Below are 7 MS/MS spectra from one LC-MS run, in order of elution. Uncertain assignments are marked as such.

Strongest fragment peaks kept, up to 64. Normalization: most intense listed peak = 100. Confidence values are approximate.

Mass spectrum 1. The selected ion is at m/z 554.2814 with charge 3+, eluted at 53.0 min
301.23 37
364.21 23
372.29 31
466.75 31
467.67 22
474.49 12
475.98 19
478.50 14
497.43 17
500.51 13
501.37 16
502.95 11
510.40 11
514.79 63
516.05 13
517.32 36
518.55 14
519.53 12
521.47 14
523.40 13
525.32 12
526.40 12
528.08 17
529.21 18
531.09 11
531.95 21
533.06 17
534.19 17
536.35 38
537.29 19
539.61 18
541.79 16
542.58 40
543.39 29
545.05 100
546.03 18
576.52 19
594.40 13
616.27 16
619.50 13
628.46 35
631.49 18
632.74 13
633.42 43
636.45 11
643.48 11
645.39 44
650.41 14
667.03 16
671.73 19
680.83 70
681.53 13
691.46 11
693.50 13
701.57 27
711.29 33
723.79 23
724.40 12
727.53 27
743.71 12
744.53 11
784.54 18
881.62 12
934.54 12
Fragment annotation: none
Plausible peptides: no reliable match
Precursor neutral mass: 1659.822 Da

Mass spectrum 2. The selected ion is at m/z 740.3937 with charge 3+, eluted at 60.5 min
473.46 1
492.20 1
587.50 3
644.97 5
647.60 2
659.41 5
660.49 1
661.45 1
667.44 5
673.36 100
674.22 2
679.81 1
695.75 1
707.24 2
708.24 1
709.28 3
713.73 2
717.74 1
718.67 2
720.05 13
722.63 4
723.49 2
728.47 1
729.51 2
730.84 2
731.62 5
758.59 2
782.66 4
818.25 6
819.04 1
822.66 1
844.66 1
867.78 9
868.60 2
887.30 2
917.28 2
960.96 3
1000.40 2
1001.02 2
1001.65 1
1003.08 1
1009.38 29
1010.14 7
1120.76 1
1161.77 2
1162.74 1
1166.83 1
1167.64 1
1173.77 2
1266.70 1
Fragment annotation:
y11^2+ 587.50
y12^2+ 644.97
y6 659.41
y6 13C 660.49
y19^3+ 673.36
b14^2+ 731.62
y14^2+ 782.66
y15^2+ 818.25
y16^2+ 867.78
y17^2+ 917.28
y19^2+ 1009.38
Plausible peptides:
  TTPSVVAFKN(+0.98)GETQVGEVAKR: 90%
PTMs: deamidation on N10
Elemental formula: C96H159N27O33
Monoisotopic mass: 2218.1594 Da
Precursor mass error: -0.0 ppm
Precursor neutral mass: 2218.159 Da

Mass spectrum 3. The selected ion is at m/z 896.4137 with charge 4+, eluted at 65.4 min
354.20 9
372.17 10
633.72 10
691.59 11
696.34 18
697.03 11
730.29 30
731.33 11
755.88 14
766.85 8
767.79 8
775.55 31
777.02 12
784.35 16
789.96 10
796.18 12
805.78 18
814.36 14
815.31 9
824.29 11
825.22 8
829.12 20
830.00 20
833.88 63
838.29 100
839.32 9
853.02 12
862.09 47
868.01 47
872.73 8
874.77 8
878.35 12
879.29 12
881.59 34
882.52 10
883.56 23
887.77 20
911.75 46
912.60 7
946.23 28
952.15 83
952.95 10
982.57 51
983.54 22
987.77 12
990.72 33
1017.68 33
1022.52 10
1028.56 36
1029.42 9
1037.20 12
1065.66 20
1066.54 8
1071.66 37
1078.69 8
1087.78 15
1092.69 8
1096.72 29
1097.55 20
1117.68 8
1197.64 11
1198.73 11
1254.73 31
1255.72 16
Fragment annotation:
b3-18 354.20
b3 372.17
b12^2+ 691.59
b6 730.29
b6 13C 731.33
b13^2+ 755.88
y16^2+ 775.55
y8 814.36
y8 13C 815.31
b23^3+ 830.00
b15^2+ 862.09
b24^3+ 868.01
y18^2+ 881.59
b16^2+ 911.75
y28^3+ 952.15
y10 982.57
y10 13C 983.54
y20^2+ 987.77
b18^2+ 1017.68
y30^3+ 1028.56
y21^2+ 1037.20
y31^3+ 1071.66
y11-18 1078.69
b20-18^2+ 1087.78
y11 or b20^2+ 1096.72
y12 1197.64
y13 1254.73
y13 13C 1255.72
Plausible peptides:
  AYHENN(+0.98)GEGHRDEVIVPDSAHGTNPASASFAGFK: 80%
  AYHEN(+0.98)NGEGHRDEVIVPDSAHGTNPASASFAGFK: 10%
The doubt is over which residue is modified.
Precursor neutral mass: 3581.626 Da

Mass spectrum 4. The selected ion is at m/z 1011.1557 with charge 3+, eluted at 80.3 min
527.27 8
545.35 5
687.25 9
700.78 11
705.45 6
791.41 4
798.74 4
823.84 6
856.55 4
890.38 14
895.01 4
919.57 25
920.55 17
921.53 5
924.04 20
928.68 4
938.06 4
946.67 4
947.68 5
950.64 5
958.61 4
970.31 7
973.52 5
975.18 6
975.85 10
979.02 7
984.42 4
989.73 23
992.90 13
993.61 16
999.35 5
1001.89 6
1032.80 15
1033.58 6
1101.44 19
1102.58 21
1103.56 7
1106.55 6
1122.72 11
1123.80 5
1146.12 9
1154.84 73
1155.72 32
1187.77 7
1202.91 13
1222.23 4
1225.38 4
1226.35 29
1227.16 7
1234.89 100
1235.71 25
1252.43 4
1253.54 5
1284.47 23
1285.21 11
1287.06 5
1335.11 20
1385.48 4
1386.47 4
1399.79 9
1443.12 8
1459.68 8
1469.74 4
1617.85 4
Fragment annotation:
b6-18 545.35
b7-18 705.45
y14^2+ 798.74
y18^2+ 1032.80
y19^2+ 1106.55
y20-18^2+ 1146.12
y20^2+ 1154.84
y10 1187.77
y21-18^2+ 1226.35
y21^2+ 1234.89
y22^2+ or y11-18 1284.47
b23^2+ 1287.06
y23^2+ 1335.11
y12 1399.79
b26^2+ 1443.12
y25^2+ 1459.68
Plausible peptides:
  GGFTTVC(+57.02)PM(+15.99)PN(+0.98)TRPVPDSVEHFEALQK: 75%
  GGFTTVC(+57.02)PM(+15.99)PNTRPVPDSVEHFEALQK selected as M+1: 10%
  something else: 15%
The 1 Da shift has two readings: isotope or deamidation.
Precursor neutral mass: 3030.445 Da

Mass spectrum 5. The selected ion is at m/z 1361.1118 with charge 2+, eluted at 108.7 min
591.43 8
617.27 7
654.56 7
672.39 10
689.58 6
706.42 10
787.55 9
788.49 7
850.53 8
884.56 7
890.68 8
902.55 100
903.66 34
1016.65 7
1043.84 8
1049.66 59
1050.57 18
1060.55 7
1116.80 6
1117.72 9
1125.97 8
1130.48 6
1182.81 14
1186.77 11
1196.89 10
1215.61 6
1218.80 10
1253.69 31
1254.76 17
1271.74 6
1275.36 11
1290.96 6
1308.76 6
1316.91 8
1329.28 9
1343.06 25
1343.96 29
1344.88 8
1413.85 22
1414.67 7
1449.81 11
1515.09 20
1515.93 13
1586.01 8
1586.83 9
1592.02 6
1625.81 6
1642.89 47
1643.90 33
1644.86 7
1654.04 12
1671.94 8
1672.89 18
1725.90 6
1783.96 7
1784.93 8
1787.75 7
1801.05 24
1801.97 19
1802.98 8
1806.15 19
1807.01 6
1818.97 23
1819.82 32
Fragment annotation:
y5 591.43
b7-17 672.39
b7 689.58
y6 706.42
y7-18 787.55
y8-18 884.56
y8 902.55
y8 13C 903.66
y18^2+ 1016.65
y9 1049.66
b10-18 1060.55
y20-18^2+ 1116.80
b11-18 1117.72
y20^2+ 1125.97
y21^2+ 1182.81
y10 1196.89
y11 1253.69
y11 13C 1254.76
y12 1413.85
y12 13C 1414.67
b14-18 1449.81
y14 1586.01
y14 13C 1586.83
y15-17 1625.81
y15 1642.89
y15 13C 1643.90
b16-18 1654.04
b16 1671.94
b17-18 1801.05
y16 1806.15
y16 13C 1807.01
b17 1818.97
b17 13C 1819.82
Plausible peptides:
  ATIANM(+15.99)APEYGATC(+57.02)GFFPVDDESLK selected as M+1: 65%
  ATIAN(+0.98)M(+15.99)APEYGATC(+57.02)GFFPVDDESLK: 30%
The 1 Da shift has two readings: isotope or deamidation.
Precursor neutral mass: 2720.209 Da (M+1 peak)

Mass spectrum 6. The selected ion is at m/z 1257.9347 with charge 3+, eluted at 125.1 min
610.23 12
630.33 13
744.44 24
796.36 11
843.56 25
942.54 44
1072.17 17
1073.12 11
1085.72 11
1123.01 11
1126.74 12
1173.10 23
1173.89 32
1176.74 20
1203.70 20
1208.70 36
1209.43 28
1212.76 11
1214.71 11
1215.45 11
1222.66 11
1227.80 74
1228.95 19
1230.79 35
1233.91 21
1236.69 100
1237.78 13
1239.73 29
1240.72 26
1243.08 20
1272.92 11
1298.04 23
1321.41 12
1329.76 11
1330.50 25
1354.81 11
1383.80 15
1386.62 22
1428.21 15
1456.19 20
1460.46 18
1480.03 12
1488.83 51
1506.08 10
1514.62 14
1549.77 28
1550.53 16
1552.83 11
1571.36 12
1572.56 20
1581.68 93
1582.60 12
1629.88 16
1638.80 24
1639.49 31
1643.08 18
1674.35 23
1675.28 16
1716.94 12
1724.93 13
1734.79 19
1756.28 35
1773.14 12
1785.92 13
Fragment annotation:
b5 610.23
y5 630.33
y6 744.44
b7 796.36
y7 843.56
y8 942.54
y19^2+ 1072.17
y20^2+ 1123.01
y10 1126.74
y21^2+ 1173.10
y33^3+ 1203.70
y22^2+ 1208.70
b22^2+ 1215.45
y11 1227.80
y11 13C 1228.95
b23^2+ 1272.92
y24^2+ 1329.76
y25^2+ 1386.62
b28^2+ 1514.62
y28^2+ 1552.83
b29^2+ 1571.36
y29-18^2+ 1572.56
y29^2+ 1581.68
y30^2+ 1638.80
y31^2+ 1674.35
b32^2+ 1734.79
y32^2+ 1756.28
Plausible peptides:
  YPYADGEGFIEIATTRPETM(+15.99)LGDTAIVVNPNDER selected as M+1: 90%
  YPYADGEGFIEIATTRP(+15.99)ETMLGDTAIVVNPNDER selected as M+1: 5%
The doubt is over which residue is modified.
PTMs: oxidation on M20
Elemental formula: C164H252N42O58S
Monoisotopic mass: 3769.7781 Da
Precursor neutral mass: 3770.782 Da (M+1 peak)

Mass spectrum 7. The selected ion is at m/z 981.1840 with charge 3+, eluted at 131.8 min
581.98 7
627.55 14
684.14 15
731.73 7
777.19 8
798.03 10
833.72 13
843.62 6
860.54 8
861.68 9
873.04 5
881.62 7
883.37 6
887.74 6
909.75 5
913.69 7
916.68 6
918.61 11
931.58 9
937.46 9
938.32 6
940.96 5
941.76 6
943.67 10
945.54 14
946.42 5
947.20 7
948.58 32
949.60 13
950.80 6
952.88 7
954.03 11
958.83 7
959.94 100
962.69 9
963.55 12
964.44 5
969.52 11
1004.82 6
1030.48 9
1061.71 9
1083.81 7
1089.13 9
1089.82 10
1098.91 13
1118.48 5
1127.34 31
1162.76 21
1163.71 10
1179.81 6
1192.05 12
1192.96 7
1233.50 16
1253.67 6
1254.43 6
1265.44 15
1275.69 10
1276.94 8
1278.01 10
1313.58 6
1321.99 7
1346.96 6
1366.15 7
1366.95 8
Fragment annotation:
y10^2+ 581.98
b11^2+ 627.55
b12^2+ 684.14
b14^2+ 798.03
b15^2+ 833.72
y7 861.68
b17-18^2+ or y8-17 931.58
y8 948.58
y8 13C 949.60
y18^2+ 1030.48
y9 1061.71
y19-18^2+ 1089.82
y19^2+ 1098.91
y20^2+ 1127.34
y10 1162.76
y10 13C 1163.71
y21^2+ 1192.05
b11 1253.67
y22^2+ 1265.44
y11 1275.69
y23^2+ 1321.99
y12 1346.96
Plausible peptides:
  LGQIM(+15.99)EGHLEEIIDALTLSEQTDKLK selected as M+1: 95%
PTMs: oxidation on M5
Elemental formula: C127H214N32O45S
Monoisotopic mass: 2939.5162 Da
Precursor neutral mass: 2940.530 Da (M+1 peak)

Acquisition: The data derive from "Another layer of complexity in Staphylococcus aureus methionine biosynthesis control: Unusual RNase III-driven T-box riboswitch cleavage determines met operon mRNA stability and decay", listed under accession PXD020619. Material from Staphylococcus aureus subsp. aureus str. Newman was analysed. Recorded for this sample: strain: Newman; material: cells; medium: chemically defined medium without methionine; treatment: methionine addition after methionine deprivation; dose: 10 mM methionine; time: 60 min after methionine addition; method: Orbitrap Elite, label-free. Digestion protease: trypsin. Fragmentation mode: CID. Fragment tolerance: 0.5 m/z.